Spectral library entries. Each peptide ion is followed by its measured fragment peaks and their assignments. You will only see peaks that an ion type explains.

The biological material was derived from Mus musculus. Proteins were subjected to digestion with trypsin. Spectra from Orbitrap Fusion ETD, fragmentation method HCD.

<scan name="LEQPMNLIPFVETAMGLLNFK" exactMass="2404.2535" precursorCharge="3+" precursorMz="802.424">
<mz_array>725.385 691.415 822.453 826.420 939.499 456.229 344.197 1123.583 569.314 473.242 343.144 408.225 994.546 1467.787 120.080 893.496 521.309 401.203 713.337 147.113 129.102 243.134 922.476 1466.779 371.193 809.398</mz_array>
<intensity_array>100 61 52 49 47 38 33 32 31 31 30 30 29 29 29 27 25 24 23 22 22 22 20 20 19 19</intensity_array>
<ion>"y13-NH3 2+" "y6" "y7" "b7" "b8" "PMNL internal" "PFV internal" "y10" "PMNLI internal" "PFVE internal" "PMN internal" "y3" "y9" "y13 isotope" "imm. F" "y8" "y4" "VETA internal" "b6" "y1" "y1-H2O" "b2" "b8-NH3" "y13" "b3" "b7-NH3"</ion>
</scan>
Confidence in the match: 99%